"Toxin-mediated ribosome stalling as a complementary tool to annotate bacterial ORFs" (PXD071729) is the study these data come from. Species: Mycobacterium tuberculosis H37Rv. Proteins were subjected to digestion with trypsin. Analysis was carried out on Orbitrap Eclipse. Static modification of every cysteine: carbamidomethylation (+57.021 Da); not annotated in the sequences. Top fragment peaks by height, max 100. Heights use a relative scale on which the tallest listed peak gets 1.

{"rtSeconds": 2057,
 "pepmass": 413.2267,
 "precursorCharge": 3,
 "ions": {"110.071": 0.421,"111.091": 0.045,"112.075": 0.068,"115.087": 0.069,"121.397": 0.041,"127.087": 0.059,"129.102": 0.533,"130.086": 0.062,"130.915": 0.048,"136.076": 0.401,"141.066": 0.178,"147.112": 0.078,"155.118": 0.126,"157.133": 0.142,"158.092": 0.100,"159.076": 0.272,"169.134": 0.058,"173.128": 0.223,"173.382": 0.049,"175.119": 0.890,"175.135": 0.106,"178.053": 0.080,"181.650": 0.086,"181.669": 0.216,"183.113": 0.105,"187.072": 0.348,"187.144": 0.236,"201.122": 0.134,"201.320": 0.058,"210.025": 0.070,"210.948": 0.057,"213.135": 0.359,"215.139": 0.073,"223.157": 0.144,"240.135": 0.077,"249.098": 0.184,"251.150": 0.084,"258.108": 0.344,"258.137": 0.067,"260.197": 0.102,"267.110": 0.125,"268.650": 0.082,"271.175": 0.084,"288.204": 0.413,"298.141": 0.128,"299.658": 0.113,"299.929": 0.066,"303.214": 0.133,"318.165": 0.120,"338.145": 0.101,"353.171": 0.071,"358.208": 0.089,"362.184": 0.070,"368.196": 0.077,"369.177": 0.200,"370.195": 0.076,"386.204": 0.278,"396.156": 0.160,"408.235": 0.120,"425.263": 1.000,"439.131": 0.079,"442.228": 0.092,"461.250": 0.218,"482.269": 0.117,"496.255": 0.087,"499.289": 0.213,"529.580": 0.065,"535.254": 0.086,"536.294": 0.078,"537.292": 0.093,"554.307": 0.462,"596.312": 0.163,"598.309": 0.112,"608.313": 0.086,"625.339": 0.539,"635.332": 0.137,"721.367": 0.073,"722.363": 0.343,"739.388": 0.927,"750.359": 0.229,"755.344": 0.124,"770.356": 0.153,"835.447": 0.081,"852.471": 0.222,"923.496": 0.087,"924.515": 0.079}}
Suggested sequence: KADALNAEHIR 0.99
Elemental formula: C52H88N18O17; Theoretical neutral mass: 1236.6575 Da; Bonds covered: 8 of 10; Taxon: Mycobacterium tuberculosis; Precursor neutral mass: 1236.658 Da; Residues the ladder does not order: K1-D3
Annotated peaks: imm H 110.071, y_1-17 158.092, int(AD-28) 159.076, y_1 175.119, b_2-17 183.113, int(AD) 187.072, y_3^2+ 213.135, int(HI-28) 223.157, int(EH-18) 249.098, int(HI) 251.150, int(ADA) 258.108, int(EH) 267.110, y_4-18^2+ 268.650, y_2-17 271.175, y_2 288.204, b_3-17 298.141, int(AEH) 338.145, a_4 358.208, b_4-18 368.196, b_4-17 369.177, y_6^2+ 370.195, b_4 386.204, y_3-17 408.235, y_3 425.263, b_5-17 482.269, b_5 499.289, y_4-18 536.294, y_4 554.307, b_6-17 596.312, y_5-17 608.313, y_5 625.339, y_6-18 721.367, y_6-17 722.363, y_6 739.388, y_7-17 835.447, y_7 852.471, y_8 923.496